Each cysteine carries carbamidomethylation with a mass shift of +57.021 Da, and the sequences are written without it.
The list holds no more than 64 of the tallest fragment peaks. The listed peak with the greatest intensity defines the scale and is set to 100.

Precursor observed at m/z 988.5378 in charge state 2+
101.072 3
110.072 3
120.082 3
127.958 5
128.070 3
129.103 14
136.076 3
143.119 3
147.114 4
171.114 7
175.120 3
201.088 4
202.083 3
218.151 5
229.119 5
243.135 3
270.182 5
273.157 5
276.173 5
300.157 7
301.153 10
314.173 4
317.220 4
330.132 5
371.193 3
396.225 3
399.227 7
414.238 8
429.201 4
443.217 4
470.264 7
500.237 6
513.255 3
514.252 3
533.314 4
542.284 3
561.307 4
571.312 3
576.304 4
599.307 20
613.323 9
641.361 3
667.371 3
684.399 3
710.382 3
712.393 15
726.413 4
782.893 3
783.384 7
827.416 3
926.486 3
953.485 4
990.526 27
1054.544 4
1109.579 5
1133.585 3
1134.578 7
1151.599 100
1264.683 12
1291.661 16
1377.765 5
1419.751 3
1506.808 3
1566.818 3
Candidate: AVVEAELIPGAVSNISHNR 99%
Modifications: none; Chemical formula: C85H142N26O28; Backbone bonds with an ion: 12 of 18; Taxon: Candida albicans; Neutral mass: 1975.061 Da
Explained peaks: 110.07: immonium H, 143.12: a2, 171.11: b2, 175.12: y1, 201.09: internal-EA, 202.08: internal-SN, 229.12: internal-VE, 243.14: internal-EL, 270.18: b3, 300.16: internal-VEA, 301.15: internal-VSN, 314.17: internal-AEL, 330.13: internal-EAE, 399.23: b4, 414.24: internal-VSNI, 429.20: internal-VEAE, 443.22: internal-EAEL, 470.26: b5, 513.26: y4, 571.31: a6, 576.30: y11^2, 599.31: b6, 684.40: a7, 712.39: b7, 827.42: y7, 926.49: y8, 1054.54: y10, 1133.59: y11-H2O, 1134.58: y11-NH3, 1151.60: y11, 1264.68: y12, 1377.77: y13, 1506.81: y14

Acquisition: Biological source: Candida albicans. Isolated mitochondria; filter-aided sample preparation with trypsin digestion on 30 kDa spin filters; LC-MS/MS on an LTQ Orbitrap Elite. The sample: material: isolated mitochondria; extract: FASP trypsin digest. The proteins were cleaved with trypsin. Mass spectrometer LTQ Orbitrap Elite, fragmentation HCD.